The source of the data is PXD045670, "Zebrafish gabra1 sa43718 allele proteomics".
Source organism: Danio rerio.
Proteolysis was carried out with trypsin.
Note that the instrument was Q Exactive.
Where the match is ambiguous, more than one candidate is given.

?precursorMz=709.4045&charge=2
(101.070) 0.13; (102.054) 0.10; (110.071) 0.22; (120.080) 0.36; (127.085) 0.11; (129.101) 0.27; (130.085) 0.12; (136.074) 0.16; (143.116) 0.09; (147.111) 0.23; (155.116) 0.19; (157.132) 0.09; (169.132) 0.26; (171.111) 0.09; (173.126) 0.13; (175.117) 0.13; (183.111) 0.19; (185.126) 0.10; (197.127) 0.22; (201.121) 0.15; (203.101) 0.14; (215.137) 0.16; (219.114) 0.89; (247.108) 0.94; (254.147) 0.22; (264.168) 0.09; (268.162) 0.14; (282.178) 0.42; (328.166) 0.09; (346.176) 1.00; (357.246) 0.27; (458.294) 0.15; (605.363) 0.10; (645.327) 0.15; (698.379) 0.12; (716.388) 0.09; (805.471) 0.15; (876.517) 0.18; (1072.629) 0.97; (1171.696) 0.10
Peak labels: 346.18 [b3]; 1072.63 [y10]; 247.11 [b2]; 219.11 [a2]; 282.18 [b3-CH4SO]; 120.08 [imm(F)]; 129.10 [y1-H2O]; 357.25 [y3]; 169.13 [internal-VP-CO]; 147.11 [y1]; 197.13 [internal-VP]; 183.11 [b2-CH4SO]; 876.52 [y8]; 201.12 [internal-SL]; 805.47 [y7]; 458.29 [y4]; 268.16 [internal-PVA]; 173.13 [internal-SL-CO]; 130.09 [y1-NH3]; 605.36 [y5]; 1171.70 [y11]; 171.11 [internal-VA]; 143.12 [internal-VA-CO]; 328.17 [b3-H2O]
Peptide: M[+15.9949]VVPVASLFTPLK
Estimated probability: 90%
Alternative assignments: none in contention
Calculated mass: 1416.8051 Da | Cleavages seen: 8 of 12 | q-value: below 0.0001 | Protein: Protein transport protein Sec23A (sec23a, Q7SZE5) | Protein positions: 34-46 | Protein's organism: Danio rerio | Stretches of unproven order: M1-V2, P4-V5, S7-L8, P11-L12